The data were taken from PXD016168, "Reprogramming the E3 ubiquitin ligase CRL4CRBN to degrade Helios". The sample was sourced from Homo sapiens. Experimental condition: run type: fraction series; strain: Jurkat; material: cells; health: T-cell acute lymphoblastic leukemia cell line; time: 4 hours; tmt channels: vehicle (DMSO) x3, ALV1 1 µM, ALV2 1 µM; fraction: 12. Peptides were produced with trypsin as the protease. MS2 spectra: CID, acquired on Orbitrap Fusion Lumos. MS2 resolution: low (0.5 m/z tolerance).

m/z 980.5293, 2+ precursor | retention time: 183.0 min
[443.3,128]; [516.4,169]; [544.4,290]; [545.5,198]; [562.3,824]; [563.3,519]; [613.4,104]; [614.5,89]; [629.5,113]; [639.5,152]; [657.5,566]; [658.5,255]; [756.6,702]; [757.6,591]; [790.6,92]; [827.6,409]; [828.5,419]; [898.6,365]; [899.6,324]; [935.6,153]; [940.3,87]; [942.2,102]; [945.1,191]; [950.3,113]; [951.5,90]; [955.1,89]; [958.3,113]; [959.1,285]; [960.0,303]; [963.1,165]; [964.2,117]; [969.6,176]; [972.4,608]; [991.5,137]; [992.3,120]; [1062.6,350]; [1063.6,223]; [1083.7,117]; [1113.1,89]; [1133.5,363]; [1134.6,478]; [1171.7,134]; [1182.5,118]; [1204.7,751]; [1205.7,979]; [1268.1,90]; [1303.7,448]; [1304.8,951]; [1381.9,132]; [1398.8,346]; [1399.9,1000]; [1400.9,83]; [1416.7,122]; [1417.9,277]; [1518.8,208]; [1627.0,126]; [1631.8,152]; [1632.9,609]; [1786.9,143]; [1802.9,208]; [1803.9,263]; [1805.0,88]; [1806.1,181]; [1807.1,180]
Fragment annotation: {"b2+": 443.3, "a3+": 516.4, "b3+": 544.4, "y4+": 562.3, "a4+": 629.5, "b4-H2O+": 639.5, "b4+": 657.5, "b4+ M+1": 658.5, "b5+": 756.6, "y6+": 790.6, "b6+": 827.6, "b7+": 898.6, "b8+": 969.6, "y8+": 991.5, "y9+": 1062.6, "y9+ M+1": 1063.6, "b9+": 1083.7, "y10+": 1133.5, "y11+": 1204.7, "y12+": 1303.7, "b12-NH3+": 1381.9, "b12+": 1398.8, "y13+": 1416.7, "y15+": 1631.8}
Rank 1: [+229.1629]-VNTLVAAANSLDNLC[+57.0215]R
Estimated confidence: near certain
Other possibilities: none in contention
PTMs: a TMT 6/10/11-plex tag on the N-terminus and carbamidomethylation on C15
Formula: C79[13C]4H143N24[15N]O27S
Calculated mass: 1959.0410 Da
Mass error: +1.5 ppm
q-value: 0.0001
Taxon: Homo sapiens
Residues the ladder does not order: L11-D12, N13-R16